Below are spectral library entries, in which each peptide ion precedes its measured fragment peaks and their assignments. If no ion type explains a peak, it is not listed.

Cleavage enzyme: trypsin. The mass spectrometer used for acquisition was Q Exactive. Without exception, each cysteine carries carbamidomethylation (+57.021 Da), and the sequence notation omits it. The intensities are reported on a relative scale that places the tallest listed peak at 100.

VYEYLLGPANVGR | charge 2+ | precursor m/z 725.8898
175.118 11 y_1+
235.143 25 a_2+
249.157 2 int. YL-CO
263.137 24 b_2+
277.152 6 int. YL
293.111 17 int. YE
392.179 17 b_3+
406.193 6 int. EYL
456.174 12 int. YEY
555.240 2 b_4+
569.256 3 int. YEYL
613.338 33 y_6+
670.359 100 y_7+
783.442 52 y_8+
896.528 23 y_9+
1059.588 12 y_10+
1188.630 11 y_11+
P(correct): 99%

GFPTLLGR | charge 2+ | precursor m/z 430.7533
171.112 17 int. LG
175.118 8 y_1+
177.101 64 a_2+
181.096 4 int. PT-H2O
199.107 17 int. PT
205.096 4 b_2+
232.139 7 y_2+
328.706 100 y_6++
345.222 25 y_3+
458.306 62 y_4+
559.353 72 y_5+
638.394 6 y_6-H2O+
656.405 94 y_6+
P(correct): 99%